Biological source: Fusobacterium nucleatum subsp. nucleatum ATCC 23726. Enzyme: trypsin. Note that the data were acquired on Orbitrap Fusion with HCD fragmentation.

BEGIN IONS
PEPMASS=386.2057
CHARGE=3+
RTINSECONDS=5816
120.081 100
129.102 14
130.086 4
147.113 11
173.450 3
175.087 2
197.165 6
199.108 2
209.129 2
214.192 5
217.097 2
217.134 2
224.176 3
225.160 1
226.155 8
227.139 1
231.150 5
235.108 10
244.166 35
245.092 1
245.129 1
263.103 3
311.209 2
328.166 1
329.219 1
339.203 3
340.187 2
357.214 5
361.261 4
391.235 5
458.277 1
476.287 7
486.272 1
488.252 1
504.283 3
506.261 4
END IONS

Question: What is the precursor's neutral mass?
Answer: 1155.595 Da, where the mass equals 3 times (m/z − 1.00728).

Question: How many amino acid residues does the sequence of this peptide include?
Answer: The peptide is 9 residues long.

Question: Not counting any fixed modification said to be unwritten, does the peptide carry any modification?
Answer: Modifications to report: none.

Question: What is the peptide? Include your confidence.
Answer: KIDFFDFPK
Reliability: near certain

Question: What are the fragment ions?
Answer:
120.081	imm F
129.102	y1-18
130.086	y1-17
147.113	y1
214.192	a2
217.134	int(FP-28)
224.176	b2-18
225.160	b2-17
226.155	y2-18
227.139	y2-17
235.108	int(DF-28)
244.166	y2
245.129	int(FP)
263.103	int(DF)
329.219	a3
339.203	b3-18
340.187	b3-17
357.214	b3
391.235	y3
476.287	a4
486.272	b4-18
488.252	y4-18
504.283	b4
506.261	y4

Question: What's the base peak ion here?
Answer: m/z 120.081 = imm F; the immonium ion of phenylalanine.

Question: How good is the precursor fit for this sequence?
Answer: Calculated m/z 386.2061 implies an error of -1.0 ppm.

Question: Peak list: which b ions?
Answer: b3 and b4.